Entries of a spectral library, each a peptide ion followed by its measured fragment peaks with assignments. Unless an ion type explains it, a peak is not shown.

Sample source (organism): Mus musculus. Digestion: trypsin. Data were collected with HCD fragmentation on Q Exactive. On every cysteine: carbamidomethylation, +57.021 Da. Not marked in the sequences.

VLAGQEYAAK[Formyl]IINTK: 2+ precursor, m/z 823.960
- 129.102, 27 = y1-H2O
- 130.085, 10 = y1-NH3
- 136.075, 48 = Imm-Y
- 147.112, 21 = y1
- 185.164, 100 = a2
- 213.159, 71 = b2
- 248.159, 11 = y2
- 257.124, 15 = int. AGQ
- 284.193, 9 = b3
- 299.171, 10 = int. AAK[Formyl]
- 341.218, 11 = b4
- 362.201, 31 = y3
- 370.209, 4 = int. LAGQ
- 386.166, 9 = int. AGQE
- 475.286, 29 = y4
- 525.301, 4 = y9^2+
- 588.368, 24 = y5
- 644.846, 4 = y11-H2O^2+
- 744.462, 25 = y6
- 815.502, 29 = y7
- 886.535, 35 = y8
- 1049.594, 41 = y9
- 1172.618, 9 = b11
- 1178.636, 26 = y10
- 1434.743, 27 = y13
Confidence: 0.90